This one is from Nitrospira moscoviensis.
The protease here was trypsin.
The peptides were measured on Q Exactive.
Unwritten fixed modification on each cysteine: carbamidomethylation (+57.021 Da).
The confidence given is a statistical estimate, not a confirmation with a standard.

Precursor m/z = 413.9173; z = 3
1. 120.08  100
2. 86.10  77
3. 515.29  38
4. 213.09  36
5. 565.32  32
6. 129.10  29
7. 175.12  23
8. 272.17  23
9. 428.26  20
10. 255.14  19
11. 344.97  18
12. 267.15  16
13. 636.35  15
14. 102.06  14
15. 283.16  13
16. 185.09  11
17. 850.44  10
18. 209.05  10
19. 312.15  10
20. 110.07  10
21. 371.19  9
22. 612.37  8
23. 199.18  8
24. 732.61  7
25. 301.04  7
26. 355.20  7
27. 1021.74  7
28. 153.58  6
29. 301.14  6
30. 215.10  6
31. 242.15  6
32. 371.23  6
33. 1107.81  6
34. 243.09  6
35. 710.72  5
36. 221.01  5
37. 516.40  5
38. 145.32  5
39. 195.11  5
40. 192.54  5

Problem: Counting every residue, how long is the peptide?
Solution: It has 11 residues.

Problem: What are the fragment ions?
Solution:
175.12,y1
272.17,y2
371.23,y3
428.26,y4
515.29,y5
612.37,b5
255.14,y2-17
371.19,internal LQE
86.10,Imm-L/I
102.06,Imm-E

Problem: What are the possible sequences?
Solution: KLLQELSGVPR
Assignment confidence: 99%

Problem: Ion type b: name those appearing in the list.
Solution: b5.